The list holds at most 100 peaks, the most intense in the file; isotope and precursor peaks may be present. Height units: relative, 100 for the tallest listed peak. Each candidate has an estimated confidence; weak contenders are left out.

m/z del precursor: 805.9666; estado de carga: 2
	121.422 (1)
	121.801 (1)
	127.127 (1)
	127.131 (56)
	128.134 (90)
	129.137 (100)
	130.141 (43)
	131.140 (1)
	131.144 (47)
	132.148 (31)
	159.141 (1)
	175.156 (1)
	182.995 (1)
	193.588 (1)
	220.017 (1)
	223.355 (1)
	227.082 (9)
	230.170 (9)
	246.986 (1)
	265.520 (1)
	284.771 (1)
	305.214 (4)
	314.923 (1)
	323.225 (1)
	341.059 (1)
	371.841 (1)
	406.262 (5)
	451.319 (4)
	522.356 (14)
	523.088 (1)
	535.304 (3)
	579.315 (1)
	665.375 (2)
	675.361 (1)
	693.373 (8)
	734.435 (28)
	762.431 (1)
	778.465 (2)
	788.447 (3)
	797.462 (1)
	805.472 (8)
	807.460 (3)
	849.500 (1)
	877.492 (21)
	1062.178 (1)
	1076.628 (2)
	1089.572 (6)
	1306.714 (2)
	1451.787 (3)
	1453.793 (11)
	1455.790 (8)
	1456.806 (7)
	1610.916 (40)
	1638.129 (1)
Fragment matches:
451.319 → y(1)
522.356 → y(2)
734.435 → y(4)
1076.628 → y(8)
406.262 → b(1)
535.304 → b(2)
693.373 → b(4)
877.492 → b(6)
1089.572 → b(8)
675.361 → b(4)-H2O
788.447 → b(5)-H2O
665.375 → a(4)
849.500 → a(6)
1610.916 → parent
305.214 → whole tag
127.127 → reporter
127.131 → reporter
128.134 → reporter
129.137 → reporter
130.141 → reporter
131.140 → reporter
131.144 → reporter
132.148 → reporter
Sequence: (+304.21)-TEGTLAPDAK(+304.21) [very high]
PTMs: a TMTpro tag on the N-terminus and a TMTpro tag on K10
Precursor error: +0.9 ppm
Explained intensity: 86%
Measured neutral mass: 1609.919 Da

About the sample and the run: Enzyme: trypsin. What were the spectra measured on? Orbitrap Exploris 480. Peaks come from MaxQuant's processed lists, in which most multiply charged fragments are given as 1+.